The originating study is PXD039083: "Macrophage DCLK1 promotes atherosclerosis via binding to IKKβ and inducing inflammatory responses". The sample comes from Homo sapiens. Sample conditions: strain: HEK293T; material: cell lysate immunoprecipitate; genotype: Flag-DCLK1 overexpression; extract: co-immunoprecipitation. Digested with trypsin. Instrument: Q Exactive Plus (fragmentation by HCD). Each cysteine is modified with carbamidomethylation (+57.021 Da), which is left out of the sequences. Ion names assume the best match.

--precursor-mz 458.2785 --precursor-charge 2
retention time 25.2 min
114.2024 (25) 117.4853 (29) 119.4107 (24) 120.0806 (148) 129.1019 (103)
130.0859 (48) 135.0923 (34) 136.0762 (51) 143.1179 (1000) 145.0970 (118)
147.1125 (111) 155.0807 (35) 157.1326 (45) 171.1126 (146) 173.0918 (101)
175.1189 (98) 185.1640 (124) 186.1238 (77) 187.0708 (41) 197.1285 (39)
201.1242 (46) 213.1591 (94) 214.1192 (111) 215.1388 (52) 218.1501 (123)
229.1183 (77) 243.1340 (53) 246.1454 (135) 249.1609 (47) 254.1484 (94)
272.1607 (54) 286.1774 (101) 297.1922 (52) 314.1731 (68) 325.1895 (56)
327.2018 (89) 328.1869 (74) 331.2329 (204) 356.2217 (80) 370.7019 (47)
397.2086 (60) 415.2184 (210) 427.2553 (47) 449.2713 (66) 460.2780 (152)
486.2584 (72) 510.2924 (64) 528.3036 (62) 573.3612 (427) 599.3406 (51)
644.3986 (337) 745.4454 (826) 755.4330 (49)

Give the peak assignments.
m/z 147.1125: y(1)
m/z 218.1501: y(2)
m/z 331.2329: y(3)
m/z 460.2780: y(4)
m/z 573.3612: y(5)
m/z 644.3986: y(6)
m/z 745.4454: y(7)
m/z 171.1126: b(2)
m/z 272.1607: b(3)
m/z 129.1019: y(1)-H2O
m/z 130.0859: y(1)-NH3
m/z 201.1242: y(2)-NH3
m/z 254.1484: b(3)-H2O
m/z 325.1895: b(4)-H2O
m/z 143.1179: a(2)
m/z 449.2713: parent-H2O++
m/z 145.0970: int. TA-CO
m/z 155.0807: int. TA-H2O
m/z 173.0918: int. TA
m/z 197.1285: int. IT-H2O
m/z 215.1388: int. IT
m/z 243.1340: int. IE
m/z 286.1774: int. ITA
m/z 314.1731: int. AIE
m/z 415.2184: int. TAIE
m/z 427.2553: int. AIEL

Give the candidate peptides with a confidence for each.
GITAIELAK (near certain)

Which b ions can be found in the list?
b2 and b3.